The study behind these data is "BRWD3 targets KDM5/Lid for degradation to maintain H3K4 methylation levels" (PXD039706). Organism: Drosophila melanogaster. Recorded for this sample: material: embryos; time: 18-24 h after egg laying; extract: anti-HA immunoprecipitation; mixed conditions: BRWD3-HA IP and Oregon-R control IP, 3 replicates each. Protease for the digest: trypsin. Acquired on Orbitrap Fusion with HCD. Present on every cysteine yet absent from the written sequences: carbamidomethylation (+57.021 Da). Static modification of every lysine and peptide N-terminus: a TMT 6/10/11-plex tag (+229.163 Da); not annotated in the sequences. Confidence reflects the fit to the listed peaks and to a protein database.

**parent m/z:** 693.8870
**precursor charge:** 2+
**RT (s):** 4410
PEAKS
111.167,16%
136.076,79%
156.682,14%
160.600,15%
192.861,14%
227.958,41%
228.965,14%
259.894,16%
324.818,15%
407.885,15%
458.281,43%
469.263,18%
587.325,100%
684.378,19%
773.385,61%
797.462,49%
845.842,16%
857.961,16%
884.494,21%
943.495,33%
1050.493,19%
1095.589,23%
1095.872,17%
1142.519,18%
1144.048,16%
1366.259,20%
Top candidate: DLEPISAASLAA
Probability correct: 90%
Competing matches: nothing close
Formula: C58[13C]4H104N13[15N]O21; Monoisotopic mass: 1385.7605 Da; Error: -0.8 ppm; Share of listed intensity explained: 35%; Cleavages seen: 5 of 11; Species: Drosophila melanogaster; Observed mass: 1385.759 Da; Order not fixed by the main ion series: D1-L2, A7-A12
Assigned peaks:
- b2, 458.281
- b3, 587.325
- b4, 684.378
- b5, 797.462
- b6, 884.494
- b9-H2O, 1095.589